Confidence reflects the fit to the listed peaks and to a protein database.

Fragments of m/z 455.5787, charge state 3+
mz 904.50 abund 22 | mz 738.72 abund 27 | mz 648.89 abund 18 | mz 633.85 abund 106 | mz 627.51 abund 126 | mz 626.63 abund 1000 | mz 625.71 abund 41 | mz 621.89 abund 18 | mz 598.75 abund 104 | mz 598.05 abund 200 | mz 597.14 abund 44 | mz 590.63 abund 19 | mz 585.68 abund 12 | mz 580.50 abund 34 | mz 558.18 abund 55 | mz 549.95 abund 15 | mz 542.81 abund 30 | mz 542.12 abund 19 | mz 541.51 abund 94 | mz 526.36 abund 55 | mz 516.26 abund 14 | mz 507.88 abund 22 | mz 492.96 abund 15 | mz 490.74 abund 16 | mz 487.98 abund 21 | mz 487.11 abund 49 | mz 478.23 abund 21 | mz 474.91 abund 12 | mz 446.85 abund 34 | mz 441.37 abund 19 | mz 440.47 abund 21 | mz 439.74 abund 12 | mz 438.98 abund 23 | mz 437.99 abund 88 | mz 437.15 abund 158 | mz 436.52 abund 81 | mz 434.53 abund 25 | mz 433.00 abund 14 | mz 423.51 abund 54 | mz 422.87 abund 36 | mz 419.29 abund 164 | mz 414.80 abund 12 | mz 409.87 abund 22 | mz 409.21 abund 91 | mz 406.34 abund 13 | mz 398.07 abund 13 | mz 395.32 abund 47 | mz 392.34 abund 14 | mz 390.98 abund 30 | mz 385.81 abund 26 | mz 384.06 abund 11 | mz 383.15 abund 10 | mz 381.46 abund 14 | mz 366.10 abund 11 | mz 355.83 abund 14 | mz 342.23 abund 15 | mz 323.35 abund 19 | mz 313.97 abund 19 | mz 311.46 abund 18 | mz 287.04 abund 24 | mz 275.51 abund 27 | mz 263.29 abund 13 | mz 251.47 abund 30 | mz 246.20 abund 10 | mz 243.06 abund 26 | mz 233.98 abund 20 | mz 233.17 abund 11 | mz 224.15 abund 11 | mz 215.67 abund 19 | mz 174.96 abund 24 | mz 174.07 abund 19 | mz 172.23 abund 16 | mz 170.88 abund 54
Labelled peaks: 395.32 y7(2+), 541.51 y9(2+), 598.05 y10(2+), 626.63 y11(2+), 419.29 a4
Suggested sequence: IGLYEGSKSWPK - good
Formula: C64H97N15O18; Theoretical neutral mass: 1363.7136 Da; Precursor error: +0.5 ppm; Bond coverage: 4 of 11; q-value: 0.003; Protein match: Ketol-acid reductoisomerase (NADP(+)) (ilvC, A0A4P9C686); Species: Eubacterium maltosivorans; Observed mass: 1363.714 Da

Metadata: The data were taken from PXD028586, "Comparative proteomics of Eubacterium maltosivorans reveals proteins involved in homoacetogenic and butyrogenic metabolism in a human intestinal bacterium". Species of origin: Eubacterium maltosivorans. Conditions of this sample: material: cells; time: late exponential phase. Digestion enzyme: trypsin. Fragmentation was carried out by CID, with LTQ Orbitrap as the instrument. Fragment m/z values are accurate only to about 0.5.